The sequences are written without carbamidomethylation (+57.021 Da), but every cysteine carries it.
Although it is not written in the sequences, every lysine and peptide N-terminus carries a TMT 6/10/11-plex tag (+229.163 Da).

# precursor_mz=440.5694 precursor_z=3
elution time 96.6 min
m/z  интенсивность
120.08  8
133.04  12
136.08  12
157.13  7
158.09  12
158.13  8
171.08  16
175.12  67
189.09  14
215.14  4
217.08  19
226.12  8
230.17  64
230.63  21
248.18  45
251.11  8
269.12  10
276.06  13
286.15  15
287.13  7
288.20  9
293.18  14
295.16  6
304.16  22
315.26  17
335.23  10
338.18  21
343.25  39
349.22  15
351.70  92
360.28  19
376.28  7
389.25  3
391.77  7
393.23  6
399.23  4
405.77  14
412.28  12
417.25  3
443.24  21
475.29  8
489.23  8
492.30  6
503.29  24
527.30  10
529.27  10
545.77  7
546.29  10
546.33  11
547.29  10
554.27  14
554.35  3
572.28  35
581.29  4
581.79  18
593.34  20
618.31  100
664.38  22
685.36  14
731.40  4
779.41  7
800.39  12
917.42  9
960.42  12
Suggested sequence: LCDLERER
Assignment confidence: almost certain, 99%
Other candidates: none
Chemical formula: C51[13C]4H95N16[15N]O18S; Calculated mass: 1318.6866 Da; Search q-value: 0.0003; Protein match: Mitotic interactor and substrate of PLK1 (MISP, Q8IVT2); Position in protein: 136-143; Species: Homo sapiens; Order not fixed by the main ion series: none
Explained peaks:
y1: 175.12
y2: 304.16
y3++: 230.63
y4++: 295.16
y5++: 351.70
y7++: 489.23
b1: 343.25
b2: 503.29
b3: 618.31
b4: 731.40
y1-NH3: 158.09
y2-H2O: 286.15
y2-NH3: 287.13
y3-NH3: 443.24
y4-NH3: 572.28
y5-NH3: 685.36
y6-NH3: 800.39
y7-NH3: 960.42
a1: 315.26
a2: 475.29
internal CD: 276.06
internal LER: 399.23
Imm-C(cam): 133.04
whole tag: 230.17

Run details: Derived from Homo sapiens. The sample: material: lung tissue; clinical group: never-smoker lung adenocarcinoma without EGFR or ALK alteration; extract: tryptic peptides, high-pH reversed-phase fraction, global proteome; fraction: 5. Proteins were cut into peptides with trypsin. Mass spectrometer Q Exactive, fragmentation HCD.